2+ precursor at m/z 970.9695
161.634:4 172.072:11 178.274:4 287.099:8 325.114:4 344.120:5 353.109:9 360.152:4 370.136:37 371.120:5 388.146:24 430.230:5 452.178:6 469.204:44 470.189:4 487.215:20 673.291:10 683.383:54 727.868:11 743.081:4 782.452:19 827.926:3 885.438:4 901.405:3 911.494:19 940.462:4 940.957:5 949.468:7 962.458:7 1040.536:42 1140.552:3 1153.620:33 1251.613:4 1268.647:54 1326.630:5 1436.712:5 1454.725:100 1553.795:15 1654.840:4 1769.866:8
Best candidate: (+43.01)-QDTVWDIEEVPRPEGK
Chance of being right: 90%
Chemical formula: C84H129N23O30 | Share of listed intensity explained: 90% | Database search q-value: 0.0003 | Order not shown by the fragments: P11-R12, P13-K16
Labelled peaks:
- y_12, 1454.725
- y_11, 1268.647
- y_6, 683.383
- b_4-H2O, 469.204
- y_9, 1040.536
- b_3-H2O, 370.136
- y_10, 1153.620
- b_3, 388.146
- b_4, 487.215
- y_8, 911.494
- y_7, 782.452
- y_13, 1553.795
- y_12 2+, 727.868
- b_1, 172.072
- b_5, 673.291
- b_2, 287.099
- y_15, 1769.866
- parent-NH3 2+, 962.458
- b_3-NH3, 371.120
- y_4, 430.230
- y_12-H2O, 1436.712
- b_4-NH3, 470.189
- y_11-NH3, 1251.613
- a_3, 360.152
- y_14, 1654.840
- y_15 2+, 885.438
- b_7, 901.405
- y_14 2+, 827.926

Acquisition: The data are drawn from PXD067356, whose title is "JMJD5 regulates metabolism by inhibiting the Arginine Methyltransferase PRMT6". Species listed for the study: Homo sapiens and Mus musculus. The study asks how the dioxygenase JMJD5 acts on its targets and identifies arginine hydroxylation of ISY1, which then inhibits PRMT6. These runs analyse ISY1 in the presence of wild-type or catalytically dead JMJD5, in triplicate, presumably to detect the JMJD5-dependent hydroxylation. Sample conditions: genotype: JMJD5 catalytically dead mutant. The protease here was trypsin. Acquisition details: instrument Orbitrap Fusion Lumos, fragmentation HCD.